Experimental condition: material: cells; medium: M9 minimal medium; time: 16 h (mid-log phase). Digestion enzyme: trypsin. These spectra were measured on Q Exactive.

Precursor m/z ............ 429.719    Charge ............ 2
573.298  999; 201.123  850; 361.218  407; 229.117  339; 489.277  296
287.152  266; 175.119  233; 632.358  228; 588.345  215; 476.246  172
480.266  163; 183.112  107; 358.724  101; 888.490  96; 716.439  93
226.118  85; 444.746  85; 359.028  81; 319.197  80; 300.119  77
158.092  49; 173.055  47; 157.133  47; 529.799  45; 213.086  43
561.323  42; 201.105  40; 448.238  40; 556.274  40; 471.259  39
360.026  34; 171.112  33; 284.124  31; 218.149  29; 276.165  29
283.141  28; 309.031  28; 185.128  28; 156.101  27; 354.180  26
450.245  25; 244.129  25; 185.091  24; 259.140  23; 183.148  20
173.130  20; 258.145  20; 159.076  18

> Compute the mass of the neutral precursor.
The value is 857.423 Da, the product of (m/z − 1.00728) and 2.

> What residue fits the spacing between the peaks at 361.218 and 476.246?
The distance between the peaks is 115.028, which fits the residue mass of aspartate (D), 115.027.

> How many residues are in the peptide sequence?
It contains 8 residues.

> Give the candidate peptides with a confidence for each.
DGLPDSVR
Probability: 99%

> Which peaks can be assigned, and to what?
y1 at 175.119; y3 at 361.218; y4 at 476.246; y5 at 573.298; y5 2+ at 287.152; b2 at 173.055; y1-NH3 at 158.092; y5-NH3 at 556.274; a3 at 258.145; int(PDS) at 300.119
Apparently also in the isolation window: VEVAGDKVNVTR, 3+, precursor 429.57. Ions: b2 at 229.117; y2 at 276.165; y4 at 489.277; y5 at 588.345; y6 at 716.439; y8 at 888.490